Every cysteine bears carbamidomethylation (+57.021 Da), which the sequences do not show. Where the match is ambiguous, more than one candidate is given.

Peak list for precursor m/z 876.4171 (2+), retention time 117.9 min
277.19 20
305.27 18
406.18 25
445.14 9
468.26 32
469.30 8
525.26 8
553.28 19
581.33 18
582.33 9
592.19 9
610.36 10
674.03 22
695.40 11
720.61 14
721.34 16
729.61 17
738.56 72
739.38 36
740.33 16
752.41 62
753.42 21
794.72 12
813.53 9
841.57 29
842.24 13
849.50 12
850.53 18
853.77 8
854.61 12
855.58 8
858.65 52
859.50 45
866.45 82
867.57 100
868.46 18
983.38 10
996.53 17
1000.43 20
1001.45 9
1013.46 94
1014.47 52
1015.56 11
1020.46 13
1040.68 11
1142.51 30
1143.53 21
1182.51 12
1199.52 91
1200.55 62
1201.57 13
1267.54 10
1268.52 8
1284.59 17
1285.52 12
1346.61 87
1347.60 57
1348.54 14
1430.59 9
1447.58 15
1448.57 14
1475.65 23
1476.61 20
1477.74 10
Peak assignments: 305.27 [y3]; 468.26 [y4]; 581.33 [y5]; 695.40 [y6]; 752.41 [y7]; 866.45 [y8]; 1013.46 [y9]; 1142.51 [y10]; 1199.52 [y11]; 1346.61 [y12]; 674.03 [y12^2]; 1475.65 [y13]; 738.56 [y13^2]; 277.19 [b2]; 406.18 [b3]; 553.28 [b4]; 610.36 [b5]; 1000.43 [b8]; 1284.59 [b11]; 1447.58 [b12]; 1182.51 [y11-17]; 592.19 [b5-18]; 721.34 [b6-18]; 983.38 [b8-17]; 1267.54 [b11-17]; 1430.59 [b12-17]; 525.26 [a4]; 867.57 [precursor-18^2]; 469.30 [y4 iso1]; 753.42 [y7 iso1]; 1001.45 [b8 iso1]; 1014.47 [y9 iso1]; 1143.53 [y10 iso1]; 1200.55 [y11 iso1]; 1268.52 [b11-17 iso1]; 1285.52 [b11 iso1]; 1347.60 [y12 iso1]; 1448.57 [b12 iso1]; 1476.61 [y13 iso1]
Match: YLEFGEFNGNLYGTK (0.99)
Modified residues: none
Molecular formula: C82H114N18O25
Intensity explained: 74%
Bond coverage: 11 of 14
Residues whose order the peaks leave open: Y1-L2, G13-K15

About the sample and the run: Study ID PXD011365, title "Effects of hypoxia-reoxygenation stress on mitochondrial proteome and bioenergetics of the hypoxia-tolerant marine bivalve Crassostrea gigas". Organism: Magallana gigas. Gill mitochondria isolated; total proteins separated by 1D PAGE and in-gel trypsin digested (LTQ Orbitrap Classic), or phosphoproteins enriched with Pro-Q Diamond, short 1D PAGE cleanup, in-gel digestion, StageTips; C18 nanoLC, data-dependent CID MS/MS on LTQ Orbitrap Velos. Sample conditions: material: gill mitochondria; extract: phosphoprotein-enriched mitochondrial proteins. Protease: trypsin. Fragmentation | CID. MS2 resolution: low (0.5 m/z tolerance).